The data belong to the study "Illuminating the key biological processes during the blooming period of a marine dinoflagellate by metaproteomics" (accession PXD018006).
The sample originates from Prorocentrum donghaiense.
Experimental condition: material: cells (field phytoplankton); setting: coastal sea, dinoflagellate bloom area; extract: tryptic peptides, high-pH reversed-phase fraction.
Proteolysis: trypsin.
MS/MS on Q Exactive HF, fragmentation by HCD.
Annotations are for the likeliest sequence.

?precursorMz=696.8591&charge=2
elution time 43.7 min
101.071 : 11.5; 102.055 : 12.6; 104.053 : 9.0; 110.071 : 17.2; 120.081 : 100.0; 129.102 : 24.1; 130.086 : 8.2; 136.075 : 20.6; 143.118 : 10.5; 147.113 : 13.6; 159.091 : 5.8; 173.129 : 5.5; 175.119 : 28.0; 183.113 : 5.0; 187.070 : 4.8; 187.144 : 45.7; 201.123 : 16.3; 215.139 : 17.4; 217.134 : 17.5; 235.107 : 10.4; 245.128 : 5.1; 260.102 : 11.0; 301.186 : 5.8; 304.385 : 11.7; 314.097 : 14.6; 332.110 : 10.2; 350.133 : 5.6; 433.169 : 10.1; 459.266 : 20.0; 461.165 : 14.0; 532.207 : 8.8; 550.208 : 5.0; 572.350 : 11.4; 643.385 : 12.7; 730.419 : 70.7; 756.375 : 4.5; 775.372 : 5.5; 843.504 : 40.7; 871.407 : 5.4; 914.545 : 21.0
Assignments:
a1+: 102.06
imm(F): 120.08
int IS-CO: 173.13
y1+: 175.12
int IS-H2O: 183.11
int IS: 201.12
b3-H2O+: 314.10
b3+: 332.11
int SDF: 350.13
y4+: 459.27
b4-H2O+: 461.17
b5-H2O+: 532.21
b5+: 550.21
y5+: 572.35
y6+: 643.39
y7+: 730.42
y8+: 843.50
y9+: 914.55
Best hit: ESDFAISALGNLR - secure, 99%
PTMs: none
Chemical formula: C60H97N17O21
Error: -0.6 ppm
Intensity explained: 59%
Backbone bonds with an ion: 8 of 12
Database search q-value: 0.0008
Source protein: Uncharacterized protein (PCOR1329_LOCUS42391, A0ABN9TX52)
Position in protein: 158-170
Measured neutral mass: 1391.704 Da